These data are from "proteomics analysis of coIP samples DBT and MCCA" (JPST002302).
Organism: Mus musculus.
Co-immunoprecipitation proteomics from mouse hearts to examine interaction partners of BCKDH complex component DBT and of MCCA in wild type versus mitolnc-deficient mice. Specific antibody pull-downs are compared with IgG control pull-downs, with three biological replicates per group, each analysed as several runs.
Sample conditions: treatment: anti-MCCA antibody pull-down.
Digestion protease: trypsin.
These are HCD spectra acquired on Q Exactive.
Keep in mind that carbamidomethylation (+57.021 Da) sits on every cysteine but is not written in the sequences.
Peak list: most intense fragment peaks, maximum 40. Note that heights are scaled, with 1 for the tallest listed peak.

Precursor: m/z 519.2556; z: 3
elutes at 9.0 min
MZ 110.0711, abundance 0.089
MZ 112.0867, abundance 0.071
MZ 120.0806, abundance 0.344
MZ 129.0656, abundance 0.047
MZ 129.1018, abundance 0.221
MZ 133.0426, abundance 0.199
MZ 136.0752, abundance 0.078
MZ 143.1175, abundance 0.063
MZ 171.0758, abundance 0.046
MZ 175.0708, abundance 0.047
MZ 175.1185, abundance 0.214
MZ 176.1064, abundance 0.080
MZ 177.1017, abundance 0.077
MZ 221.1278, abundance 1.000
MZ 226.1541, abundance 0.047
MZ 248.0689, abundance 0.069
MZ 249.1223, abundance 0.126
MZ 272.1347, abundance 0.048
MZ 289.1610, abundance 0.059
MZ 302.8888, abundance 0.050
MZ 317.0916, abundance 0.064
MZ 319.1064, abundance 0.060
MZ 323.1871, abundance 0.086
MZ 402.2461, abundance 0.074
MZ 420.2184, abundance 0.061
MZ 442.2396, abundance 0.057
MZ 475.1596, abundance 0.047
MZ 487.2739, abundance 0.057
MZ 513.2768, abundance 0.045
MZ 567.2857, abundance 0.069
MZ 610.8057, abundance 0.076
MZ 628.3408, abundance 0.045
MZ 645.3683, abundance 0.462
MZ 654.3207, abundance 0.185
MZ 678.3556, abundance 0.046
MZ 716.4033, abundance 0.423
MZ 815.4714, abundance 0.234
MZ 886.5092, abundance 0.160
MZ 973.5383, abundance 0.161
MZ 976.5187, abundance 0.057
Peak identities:
y1 +R 175.12
y4 +TGS 420.22
y6 +PK 645.37
y6++ 323.19
y7 +A 716.40
y8 +V 815.47
y9 +A 886.51
y10 +S 973.54
y10++ 487.27
y11++ +C 567.29
y12++ +S 610.81
y13++ +S 654.32
b2 +TF 249.12
y6-NH3 628.34
a2 221.13
internal SS 175.07
internal PK 226.15
internal SC 248.07
internal CSA 319.11
imm. R-NH3 112.09
imm. F 120.08
imm. C(cam) 133.04
Proposed peptide: TFSSCSAVAPKTGSR (confidence 0.99)
Mods: only the fixed ones
Molecular formula: C64H106N20O23S
Calculated monoisotopic mass: 1554.7460 Da
Order taken from the database: T1-F2, P10-K11, T12-S14